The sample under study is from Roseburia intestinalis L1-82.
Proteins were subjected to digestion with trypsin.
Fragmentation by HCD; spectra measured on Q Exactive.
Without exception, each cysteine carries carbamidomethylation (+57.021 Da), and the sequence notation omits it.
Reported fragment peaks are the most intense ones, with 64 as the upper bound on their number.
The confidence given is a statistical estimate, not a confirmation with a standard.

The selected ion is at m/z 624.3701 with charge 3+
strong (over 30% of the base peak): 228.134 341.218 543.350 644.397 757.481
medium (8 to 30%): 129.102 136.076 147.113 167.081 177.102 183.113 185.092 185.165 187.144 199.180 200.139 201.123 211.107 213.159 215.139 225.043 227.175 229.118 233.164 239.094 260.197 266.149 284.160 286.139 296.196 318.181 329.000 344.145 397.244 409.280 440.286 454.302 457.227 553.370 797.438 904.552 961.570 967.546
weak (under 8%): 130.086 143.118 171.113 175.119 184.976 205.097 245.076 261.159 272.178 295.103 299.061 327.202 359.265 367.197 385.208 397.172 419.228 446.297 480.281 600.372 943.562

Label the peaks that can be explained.
147.113 y1 +K, 260.197 y2 +L, 359.265 y3 +V, 446.297 y4 +S, 543.350 y5 +P, 272.178 y5++, 644.397 y6 +T, 757.481 y7 +L, 904.552 y8 +F, 961.570 y9 +G, 228.134 b2 +LN, 341.218 b3 +I, 454.302 b4 +I, 553.370 b5 +V, 797.438 b7 +ED, 967.546 b9 +LG, 129.102 y1-H2O, 130.086 y1-NH3, 215.139 y4-NH3++, 943.562 y9-H2O, 211.107 b2-NH3, 200.139 a2, 143.118 int(LG-CO), 167.081 int(PS-H2O), 171.113 int(LG), 177.102 int(GF-CO), 185.092 int(PS), 185.165 int(IV-CO), 199.180 int(II-CO), 201.123 int(VE-CO), 205.097 int(GF), 213.159 int(IV), 227.175 int(II), 229.118 int(VE), 233.164 int(FL-CO), 245.076 int(ED), 261.159 int(FL), 266.149 int(PSV-H2O), 284.160 int(PSV), 286.139 int(DLG), 318.181 int(LGF), 344.145 int(VED), 385.208 int(TPSV), 397.244 int(PSVL), 419.228 int(GFLT), 440.286 int(NIIV), 457.227 int(IVED)

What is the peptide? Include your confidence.
LNIIVEDLGFLTPSVLK, probability 0.99

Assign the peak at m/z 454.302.
The ion at m/z 454.302 is b4, corresponding to the first 4 residues (LNII), charge 1+.